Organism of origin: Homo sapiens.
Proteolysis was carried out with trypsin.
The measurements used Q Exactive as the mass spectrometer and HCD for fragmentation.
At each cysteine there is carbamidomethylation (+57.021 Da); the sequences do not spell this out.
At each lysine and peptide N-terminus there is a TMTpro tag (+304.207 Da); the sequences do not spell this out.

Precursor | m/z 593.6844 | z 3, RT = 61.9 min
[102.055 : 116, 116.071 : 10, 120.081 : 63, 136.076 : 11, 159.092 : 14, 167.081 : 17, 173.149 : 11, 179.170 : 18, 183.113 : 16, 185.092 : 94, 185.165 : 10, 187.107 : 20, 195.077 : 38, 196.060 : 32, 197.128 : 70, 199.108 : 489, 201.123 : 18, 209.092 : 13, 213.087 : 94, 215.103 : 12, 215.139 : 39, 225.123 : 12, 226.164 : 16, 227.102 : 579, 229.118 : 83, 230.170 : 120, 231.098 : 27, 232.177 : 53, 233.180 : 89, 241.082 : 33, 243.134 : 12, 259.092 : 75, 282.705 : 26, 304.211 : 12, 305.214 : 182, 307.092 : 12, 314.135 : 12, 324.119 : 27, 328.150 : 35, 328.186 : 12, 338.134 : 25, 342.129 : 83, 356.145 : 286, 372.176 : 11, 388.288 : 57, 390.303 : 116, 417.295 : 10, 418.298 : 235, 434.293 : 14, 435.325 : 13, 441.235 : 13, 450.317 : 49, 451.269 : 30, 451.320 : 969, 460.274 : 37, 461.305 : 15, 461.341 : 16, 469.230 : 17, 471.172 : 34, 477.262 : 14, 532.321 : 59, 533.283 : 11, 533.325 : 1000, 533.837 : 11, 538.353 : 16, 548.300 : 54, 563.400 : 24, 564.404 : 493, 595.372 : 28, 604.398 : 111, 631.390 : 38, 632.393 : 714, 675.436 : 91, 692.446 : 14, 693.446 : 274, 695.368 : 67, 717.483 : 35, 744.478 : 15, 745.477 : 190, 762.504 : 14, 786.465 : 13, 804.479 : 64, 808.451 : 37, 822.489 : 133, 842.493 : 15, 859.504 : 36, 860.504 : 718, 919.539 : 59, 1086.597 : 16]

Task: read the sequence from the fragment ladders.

Neutral precursor mass: 1778.031 Da, from m/z 593.6844 at charge 3+.

From the C-terminus, the y series, with water plus one proton (19.018) as its origin:
y1 451.320: +432.302 = K(+304.21)
y2 564.404: +113.084 = L/I
y3 693.446: +129.042 = E
y4 822.489: +129.043 = E
y5 919.539: +97.050 = P
Final y -> MH+: 859.50 = a gap (residues unknown)

The b-ion series, read from the N-terminus, with a start of 1.007 (one proton):
b1 418.298: +417.291 = L/I with the terminal +304.21
b2 533.325: +115.027 = D
b3 632.393: +99.068 = V
b4 745.477: +113.084 = L/I
b5 860.504: +115.027 = D
b7 1086.597: +226.093 = a gap that fits E + P (order open)
Beyond the last b ion, up to the whole peptide (MH+, less water): 674.43 = a gap (residues unknown)

Match: IDVLDPEELK, calculated mass 1778.032 Da. The masses do not tell L from I, so that choice is not read from the ladders.

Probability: 0.99
Peaks accounted for: b2 533.325, y1 451.320, b5 860.504, b3 632.393, PE internal 227.102, y2 564.404, PE-CO internal 199.108, PEE internal 356.145, y3 693.446, b1 418.298, b4 745.477, whole tag 305.214, y4 822.489, imm E 102.055, a1 390.303, a3 604.398, DP internal 213.087, DP-CO internal 185.092, y3-H2O 675.436, LD internal 229.118, DPE internal 342.129, EE internal 259.092, y4-H2O 804.479, y5 919.539, EL-CO internal 215.139, y5²⁺ 460.274, a4 717.483, DPEE internal 471.172, EE-H2O internal 241.082, y5-H2O²⁺ 451.269, EE-CO internal 231.098, DPE-H2O internal 324.119, y2²⁺ 282.705, PEE-H2O internal 338.134, DV-CO internal 187.107, LD-CO internal 201.123, PEEL internal 469.230, b7 1086.597, y1²⁺ 226.164, b5-H2O 842.493, y1-NH3 434.293, PE-H2O internal 209.092, DV internal 215.103, EL-H2O internal 225.123, DVL internal 328.186, EL internal 243.134, EEL internal 372.176